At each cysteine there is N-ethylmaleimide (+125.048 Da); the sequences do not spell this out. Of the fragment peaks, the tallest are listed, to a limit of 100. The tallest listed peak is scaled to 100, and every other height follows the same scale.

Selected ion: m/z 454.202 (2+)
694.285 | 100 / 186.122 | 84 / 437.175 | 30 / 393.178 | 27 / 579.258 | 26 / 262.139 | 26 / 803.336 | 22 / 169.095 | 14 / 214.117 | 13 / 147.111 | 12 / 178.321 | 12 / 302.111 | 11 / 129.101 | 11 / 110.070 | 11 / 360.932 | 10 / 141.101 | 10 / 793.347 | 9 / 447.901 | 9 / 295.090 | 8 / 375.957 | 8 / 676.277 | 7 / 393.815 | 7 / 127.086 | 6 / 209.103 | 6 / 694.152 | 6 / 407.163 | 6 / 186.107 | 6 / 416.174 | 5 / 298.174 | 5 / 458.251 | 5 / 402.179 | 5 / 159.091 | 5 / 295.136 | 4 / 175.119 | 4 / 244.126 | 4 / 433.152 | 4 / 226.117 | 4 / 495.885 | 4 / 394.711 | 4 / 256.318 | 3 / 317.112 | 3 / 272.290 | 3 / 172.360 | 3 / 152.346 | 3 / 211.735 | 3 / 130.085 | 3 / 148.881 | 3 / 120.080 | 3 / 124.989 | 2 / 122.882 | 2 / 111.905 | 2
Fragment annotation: 147.111 = y1, 262.139 = y2, 393.178 = y3, 579.258 = y4, 694.285 = y5, 793.347 = y6, 214.117 = b2, 129.101 = y1-H2O, 130.085 = y1-NH3, 244.126 = y2-H2O, 676.277 = y5-H2O, 186.122 = a2, 302.111 = int(DW), 433.152 = int(DWM), 159.091 = imm(W)
Candidate: NVDWMDK [very strong, 99%]
PTMs: none | Formula: C39H58N10O13S | Theoretical neutral mass: 906.3906 Da | Bonds covered: 6 of 6 | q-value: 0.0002 | Observed mass: 906.389 Da | Cleavage: one end was not made by the enzyme | Order taken from the database: none

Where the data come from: Species listed for the study: Yarrowia lipolytica and Rhodotorula toruloides. Sample conditions: strain: IFO0880; material: cells; method: label-free data-dependent acquisition, Orbitrap Fusion Lumos. Protease for the digest: trypsin. Fragmentation used: HCD.